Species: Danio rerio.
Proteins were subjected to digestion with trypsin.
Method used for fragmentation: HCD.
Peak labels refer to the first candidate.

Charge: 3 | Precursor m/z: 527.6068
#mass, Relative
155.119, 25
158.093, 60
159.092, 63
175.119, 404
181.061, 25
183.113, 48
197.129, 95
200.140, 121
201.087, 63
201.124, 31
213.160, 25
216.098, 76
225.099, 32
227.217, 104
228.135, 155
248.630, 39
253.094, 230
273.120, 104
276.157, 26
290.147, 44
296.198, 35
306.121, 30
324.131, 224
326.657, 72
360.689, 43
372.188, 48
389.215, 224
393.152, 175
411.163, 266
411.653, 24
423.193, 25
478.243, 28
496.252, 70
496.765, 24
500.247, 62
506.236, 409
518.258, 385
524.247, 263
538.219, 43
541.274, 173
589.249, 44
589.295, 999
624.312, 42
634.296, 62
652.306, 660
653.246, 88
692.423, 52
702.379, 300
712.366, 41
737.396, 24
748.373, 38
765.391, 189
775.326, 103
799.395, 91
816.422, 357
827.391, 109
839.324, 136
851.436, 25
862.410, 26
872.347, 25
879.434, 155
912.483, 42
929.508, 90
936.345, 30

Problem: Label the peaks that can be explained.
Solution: 175.119 = y1 +R, 290.147 = y2 +D, 389.215 = y3 +V, 518.258 = y4 +E, 589.295 = y5 +A, 702.379 = y6 +I, 816.422 = y7 +N, 929.508 = y8 +I, 253.094 = b2 +DH, 324.131 = b3 +A, 411.163 = b4 +S, 524.247 = b5 +I, 652.306 = b6 +Q, 326.657 = b6^2, 765.391 = b7 +I, 879.434 = b8 +N, 496.765 = b9^2 +I, 158.093 = y1-NH3, 273.120 = y2-NH3, 372.188 = y3-NH3, 500.247 = y4-H2O, 799.395 = y7-NH3, 912.483 = y8-NH3, 306.121 = b3-H2O, 393.152 = b4-H2O, 506.236 = b5-H2O, 634.296 = b6-H2O, 862.410 = b8-NH3, 225.099 = a2, 496.252 = a5, 624.312 = a6, 737.396 = a7, 851.436 = a8, 183.113 = internal-SI-H2O, 200.140 = internal-IN-CO, 201.087 = internal-AE, 201.124 = internal-SI, 228.135 = internal-IN

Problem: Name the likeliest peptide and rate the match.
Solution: DHASIQINIAEVDR 99%

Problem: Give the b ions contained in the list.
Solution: b2, b3, b4, b5, b6, b7, b8 and b9.

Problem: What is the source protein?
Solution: Small ribosomal subunit protein eS21 (rps21, Q7ZUG5), residues 28 to 41.